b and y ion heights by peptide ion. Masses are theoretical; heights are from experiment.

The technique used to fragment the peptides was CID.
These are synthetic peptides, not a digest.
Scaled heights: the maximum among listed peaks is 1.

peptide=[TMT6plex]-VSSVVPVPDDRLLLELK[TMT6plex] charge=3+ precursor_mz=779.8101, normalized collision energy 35
329.239 <0.08> [b(1)]
376.276 <0.13> [y(1)]
416.271 <0.05> [b(2)]
489.360 <0.11> [y(2)]
503.303 <0.08> [b(3)]
557.381 <0.47> [y(7) 2+]
602.371 <0.19> [b(4)]
614.895 <1.00> [y(8) 2+]
618.402 <0.09> [y(3)]
672.408 <0.02> [y(9) 2+]
690.888 <0.06> [b(11) 2+]
701.440 <0.41> [b(5)]
720.935 <0.12> [y(10) 2+]
731.486 <0.13> [y(4)]
747.430 <0.13> [b(12) 2+]
770.469 <0.10> [y(11) 2+]
798.492 <0.01> [b(6)]
803.972 <0.03> [b(13) 2+]
818.995 <0.39> [y(12) 2+]
844.570 <0.04> [y(5)]
860.514 <0.04> [b(14) 2+]
868.530 <0.20> [y(13) 2+]
897.561 <0.15> [b(7)]
918.064 <0.03> [y(14) 2+]
925.035 <0.06> [b(15) 2+]
957.655 <0.08> [y(6)]
961.580 <0.10> [y(15) 2+]
981.577 <0.07> [b(16) 2+]
994.613 <0.02> [b(8)]
1005.096 <0.22> [y(16) 2+]
1109.640 <0.32> [b(9)]
1113.756 <0.01> [y(7)]
1224.667 <0.07> [b(10)]
1440.862 <0.01> [y(10)]
1636.984 <0.01> [y(12)]

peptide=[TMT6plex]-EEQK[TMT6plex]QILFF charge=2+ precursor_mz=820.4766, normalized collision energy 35
313.155 <0.02> [y(2)]
359.213 <0.04> [b(1)]
487.290 <0.08> [b(4) 2+]
488.255 <0.08> [b(2)]
551.319 <0.42> [b(5) 2+]
607.861 <0.68> [b(6) 2+]
616.314 <0.03> [b(3)]
641.374 <0.08> [y(8) 2+]
664.403 <0.97> [b(7) 2+]
737.937 <1.00> [b(8) 2+]
973.572 <0.04> [b(4)]
1024.639 <0.04> [y(6)]
1101.630 <0.04> [b(5)]
1152.698 <0.05> [y(7)]
1214.714 <0.04> [b(6)]
1281.740 <0.03> [y(8)]
1327.799 <0.02> [b(7)]

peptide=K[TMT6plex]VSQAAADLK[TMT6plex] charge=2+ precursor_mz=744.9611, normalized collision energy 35
372.234 <0.02> [b(5) 2+]
376.276 <0.32> [y(1)]
457.334 <0.08> [b(2)]
473.282 <0.13> [y(7) 2+]
489.360 <1.00> [y(2)]
500.785 <0.06> [b(8) 2+]
516.798 <0.06> [y(8) 2+]
544.366 <0.11> [b(3)]
557.327 <0.06> [b(9) 2+]
566.332 <0.04> [y(9) 2+]
604.387 <0.13> [y(3)]
672.424 <0.15> [b(4)]
675.424 <0.10> [y(4)]
814.498 <0.14> [b(6)]
817.498 <0.11> [y(6)]
885.536 <0.11> [b(7)]
945.557 <0.05> [y(7)]
1000.562 <0.96> [b(8)]
1032.589 <0.18> [y(8)]
1113.646 <0.10> [b(9)]
1131.657 <0.05> [y(9)]

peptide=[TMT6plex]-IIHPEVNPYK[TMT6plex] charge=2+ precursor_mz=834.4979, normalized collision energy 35
343.254 <0.22> [b(1)]
376.276 <0.09> [y(1)]
456.338 <0.36> [b(2)]
516.806 <0.01> [b(7) 2+]
538.303 <0.04> [y(7) 2+]
539.339 <0.03> [y(2)]
565.332 <0.14> [b(8) 2+]
593.397 <0.49> [b(3)]
606.832 <0.05> [y(8) 2+]
636.392 <0.31> [y(3)]
663.374 <0.03> [y(9) 2+]
690.450 <0.01> [b(4)]
750.435 <0.16> [y(4)]
819.493 <0.07> [b(5)]
849.503 <0.09> [y(5)]
918.561 <0.08> [b(6)]
978.546 <0.05> [y(6)]
1032.604 <0.16> [b(7)]
1075.599 <1.00> [y(7)]
1212.657 <0.22> [y(8)]
1292.720 <0.04> [b(9)]
1325.741 <0.11> [y(9)]

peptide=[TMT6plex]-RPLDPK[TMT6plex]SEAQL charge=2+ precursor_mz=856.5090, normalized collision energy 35
386.271 <0.07> [b(1)]
583.377 <0.04> [b(6) 2+]
596.408 <0.02> [b(3)]
626.893 <0.03> [b(7) 2+]
691.414 <0.10> [b(8) 2+]
711.435 <1.00> [b(4)]
726.932 <0.19> [b(9) 2+]
790.962 <0.19> [b(10) 2+]
808.488 <0.06> [b(5)]
1001.583 <0.89> [y(7)]
1116.610 <0.01> [y(8)]
1326.747 <0.05> [y(10)]

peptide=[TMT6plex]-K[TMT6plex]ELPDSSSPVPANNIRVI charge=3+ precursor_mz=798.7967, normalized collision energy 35
294.218 <0.02> [b(1) 2+]
358.739 <0.20> [b(2) 2+]
387.271 <0.03> [y(3)]
415.281 <0.20> [b(3) 2+]
448.769 <0.15> [y(8) 2+]
463.807 <0.03> [b(4) 2+]
500.355 <0.03> [y(4)]
521.321 <0.88> [b(5) 2+]
546.830 <0.03> [y(10) 2+]
564.837 <0.15> [b(6) 2+]
587.428 <0.04> [b(1)]
590.346 <0.03> [y(11) 2+]
608.353 <0.18> [b(7) 2+]
614.398 <0.03> [y(5)]
633.862 <0.09> [y(12) 2+]
651.869 <0.64> [b(8) 2+]
677.378 <0.01> [y(13) 2+]
700.395 <0.12> [b(9) 2+]
716.471 <0.09> [b(2)]
728.441 <0.09> [y(6)]
734.891 <0.01> [y(14) 2+]
749.930 <0.93> [b(10) 2+]
783.418 <0.05> [y(15) 2+]
829.555 <0.11> [b(3)]
833.974 <0.03> [b(12) 2+]
890.996 <0.03> [b(13) 2+]
896.531 <1.00> [y(8)]
904.481 <0.01> [y(17) 2+]
948.017 <0.04> [b(14) 2+]
995.600 <0.06> [y(9)]
1004.559 <0.03> [b(15) 2+]
1041.635 <0.05> [b(5)]
1082.610 <0.02> [b(16) 2+]
1092.652 <0.57> [y(10)]
1128.667 <0.02> [b(6)]
1179.684 <0.09> [y(11)]
1215.698 <0.03> [b(7)]
1266.716 <0.04> [y(12)]
1302.731 <0.09> [b(8)]
1353.749 <0.27> [y(13)]
1468.775 <0.01> [y(14)]
1498.852 <0.08> [b(10)]
1565.828 <0.07> [y(15)]
1678.912 <0.02> [y(16)]

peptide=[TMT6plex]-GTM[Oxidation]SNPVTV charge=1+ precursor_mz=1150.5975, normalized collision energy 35
388.239 <0.05> [b(2)]
535.275 <0.06> [b(3)]
622.307 <0.08> [b(4)]
736.350 <1.00> [b(5)]
833.402 <0.13> [b(6)]
932.471 <0.87> [b(7)]
1033.519 <0.74> [b(8)]

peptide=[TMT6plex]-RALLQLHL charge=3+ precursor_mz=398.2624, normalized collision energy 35
132.102 <0.05> [y(1)]
193.639 <0.01> [b(1) 2+]
229.158 <0.01> [b(2) 2+]
269.161 <0.08> [y(2)]
285.700 <0.03> [b(3) 2+]
342.242 <0.03> [b(4) 2+]
368.739 <0.02> [y(6) 2+]
382.245 <0.03> [y(3)]
406.271 <0.31> [b(5) 2+]
462.813 <0.95> [b(6) 2+]
510.303 <0.02> [y(4)]
531.343 <1.00> [b(7) 2+]
623.388 <0.01> [y(5)]
811.535 <0.04> [b(5)]
924.619 <0.05> [b(6)]

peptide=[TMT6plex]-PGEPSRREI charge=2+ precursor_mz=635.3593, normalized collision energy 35
379.219 <0.01> [y(6) 2+]
384.244 <0.02> [b(2)]
417.246 <0.09> [y(3)]
427.240 <0.03> [b(6) 2+]
505.291 <1.00> [b(7) 2+]
513.287 <0.60> [b(3)]
569.812 <0.68> [b(8) 2+]
573.347 <0.12> [y(4)]
610.340 <0.02> [b(4)]
697.372 <0.05> [b(5)]
757.432 <0.40> [y(6)]
853.473 <0.07> [b(6)]

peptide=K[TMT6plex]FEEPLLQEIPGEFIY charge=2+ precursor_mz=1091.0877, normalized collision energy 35
442.234 <0.02> [y(3)]
607.853 <0.02> [b(8) 2+]
628.298 <0.01> [y(5)]
634.376 <0.03> [b(3)]
672.374 <0.07> [b(9) 2+]
725.350 <0.73> [y(6)]
728.916 <0.09> [b(10) 2+]
763.419 <0.11> [b(4)]
777.442 <0.02> [b(11) 2+]
805.953 <0.03> [b(12) 2+]
838.435 <0.12> [y(7)]
860.472 <0.02> [b(5)]
870.474 <0.10> [b(13) 2+]
944.009 <0.44> [b(14) 2+]
967.477 <0.04> [y(8)]
973.556 <0.07> [b(6)]
1000.551 <0.62> [b(15) 2+]
1208.620 <0.02> [y(10)]
1214.698 <0.11> [b(8)]
1321.704 <0.02> [y(11)]
1343.741 <0.10> [b(9)]
1418.757 <0.05> [y(12)]
1456.825 <1.00> [b(10)]
1739.942 <0.01> [b(13)]

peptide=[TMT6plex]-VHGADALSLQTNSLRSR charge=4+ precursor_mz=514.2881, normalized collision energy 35
175.119 <0.02> [y(1)]
233.652 <0.11> [b(2) 2+]
262.151 <0.15> [y(2)]
297.682 <0.11> [b(4) 2+]
329.239 <0.06> [b(1)]
355.195 <0.45> [b(5) 2+]
358.872 <0.03> [y(9) 3+]
366.709 <0.02> [y(6) 2+]
387.883 <0.01> [y(10) 3+]
390.714 <0.57> [b(6) 2+]
417.233 <0.06> [y(7) 2+]
425.577 <0.02> [y(11) 3+]
447.256 <0.11> [b(7) 2+]
449.256 <0.02> [y(12) 3+]
466.298 <0.13> [b(2)]
481.262 <0.34> [y(8) 2+]
487.599 <0.14> [y(13) 3+]
490.772 <0.10> [b(8) 2+]
523.319 <0.04> [b(3)]
530.285 <0.03> [y(15) 3+]
537.804 <0.29> [y(9) 2+]
547.314 <0.02> [b(9) 2+]
581.320 <1.00> [y(10) 2+]
594.356 <0.04> [b(4)]
598.334 <0.04> [b(15) 3+]
611.343 <0.04> [b(10) 2+]
618.368 <0.03> [y(5)]
627.344 <0.40> [b(16) 3+]
637.862 <0.41> [y(11) 2+]
661.867 <0.01> [b(11) 2+]
673.381 <0.27> [y(12) 2+]
709.383 <0.02> [b(5)]
718.888 <0.01> [b(12) 2+]
730.894 <0.39> [y(13) 2+]
732.411 <0.06> [y(6)]
766.413 <0.06> [y(14) 2+]
780.420 <0.07> [b(6)]
794.924 <0.08> [y(15) 2+]

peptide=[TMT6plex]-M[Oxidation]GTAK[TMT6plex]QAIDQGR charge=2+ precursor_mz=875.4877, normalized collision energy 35
360.199 <1.00> [y(3)]
377.206 <0.03> [b(1)]
394.206 <0.02> [y(7) 2+]
475.226 <0.09> [y(4)]
535.275 <0.01> [b(3)]
546.318 <0.01> [b(6) 2+]
572.835 <0.02> [y(8) 2+]
581.836 <0.02> [b(7) 2+]
588.310 <0.03> [y(5)]
606.312 <0.02> [b(4)]
608.354 <0.08> [y(9) 2+]
638.378 <0.02> [b(8) 2+]
658.878 <0.02> [y(10) 2+]
659.347 <0.07> [y(6)]
687.389 <0.11> [y(11) 2+]
695.892 <0.06> [b(9) 2+]
759.921 <0.04> [b(10) 2+]
787.406 <0.06> [y(7)]
788.432 <0.05> [b(11) 2+]
963.570 <0.03> [b(5)]
1091.628 <0.03> [b(6)]
1144.664 <0.05> [y(8)]
1162.665 <0.03> [b(7)]
1215.701 <0.05> [y(9)]
1275.750 <0.04> [b(8)]
1316.748 <0.01> [y(10)]
1373.770 <0.10> [y(11)]
1390.776 <0.57> [b(9)]
1518.835 <0.01> [b(10)]
1575.856 <0.02> [b(11)]